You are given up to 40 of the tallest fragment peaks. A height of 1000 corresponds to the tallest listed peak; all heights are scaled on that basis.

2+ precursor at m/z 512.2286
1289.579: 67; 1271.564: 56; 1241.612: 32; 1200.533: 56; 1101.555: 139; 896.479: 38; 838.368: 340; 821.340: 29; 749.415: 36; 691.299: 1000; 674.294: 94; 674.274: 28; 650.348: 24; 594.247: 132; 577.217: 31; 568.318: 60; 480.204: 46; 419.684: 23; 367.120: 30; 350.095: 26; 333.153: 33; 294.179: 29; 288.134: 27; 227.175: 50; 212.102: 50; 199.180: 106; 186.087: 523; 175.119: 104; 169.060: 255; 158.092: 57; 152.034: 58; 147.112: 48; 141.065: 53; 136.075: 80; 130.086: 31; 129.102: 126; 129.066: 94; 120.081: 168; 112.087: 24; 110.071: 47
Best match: QGAEQEHQP
Confidence: tentative, 60%
Also possible: none in contention
Measured neutral mass: 1022.443 Da
Explained peaks:
- 186.087: b2+
- 838.368: y7+
- 169.060: b2-NH3+
- 158.092: a2+
- 110.071: immonium H
- 821.340: y7-NH3+
- 419.684: y7++

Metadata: Species sampled: Homo sapiens. Sample conditions: strain: peripheral blood mononuclear cells; material: whole cell lysate; extract: affinity pull-down on immobilised UNC0965 (biotinylated UNC0638). Proteolysis: trypsin. Spectra from Q Exactive. Fragment peaks have been charge-reduced to 1+ wherever their charge could be determined.